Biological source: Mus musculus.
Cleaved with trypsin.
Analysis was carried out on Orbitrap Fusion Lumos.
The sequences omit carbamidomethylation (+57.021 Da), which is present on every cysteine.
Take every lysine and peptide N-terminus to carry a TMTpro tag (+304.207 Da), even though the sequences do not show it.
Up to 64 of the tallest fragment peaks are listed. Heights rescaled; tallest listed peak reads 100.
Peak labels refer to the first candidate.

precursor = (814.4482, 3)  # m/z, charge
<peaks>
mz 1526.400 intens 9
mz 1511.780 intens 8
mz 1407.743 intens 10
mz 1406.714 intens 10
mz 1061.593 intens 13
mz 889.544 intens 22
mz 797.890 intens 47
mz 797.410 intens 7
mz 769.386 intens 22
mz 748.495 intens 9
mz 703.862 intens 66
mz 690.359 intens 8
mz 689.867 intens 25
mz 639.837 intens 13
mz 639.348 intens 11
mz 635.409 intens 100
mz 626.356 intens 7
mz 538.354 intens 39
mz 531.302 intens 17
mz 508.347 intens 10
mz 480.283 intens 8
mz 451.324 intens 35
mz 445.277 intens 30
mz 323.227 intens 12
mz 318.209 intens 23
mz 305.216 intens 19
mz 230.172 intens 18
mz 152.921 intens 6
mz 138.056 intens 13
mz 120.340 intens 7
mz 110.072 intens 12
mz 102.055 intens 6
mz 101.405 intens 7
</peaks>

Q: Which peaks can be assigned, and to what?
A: 451.324 y(1) +K, 538.354 y(2) +S, 635.409 y(3) +P, 318.209 y(3)(2+), 748.495 y(4) +I, 889.544 b(5), 445.277 b(5)(2+), 1061.593 b(7) +GD, 531.302 b(7)(2+), 639.348 b(9)(2+) +SE, 1406.714 b(10) +E, 703.862 b(10)(2+), 769.386 b(11)(2+) +M, 797.890 b(12)(2+) +G, 102.055 imm. E, 305.216 intact tag

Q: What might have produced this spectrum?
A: RVTLDGDSEEMGVIPSK, probability 0.99

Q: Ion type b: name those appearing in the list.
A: b5, b7, b9, b10, b11 and b12.

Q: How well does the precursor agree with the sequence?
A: We calculate m/z 814.4449, so the error is +4.1 ppm.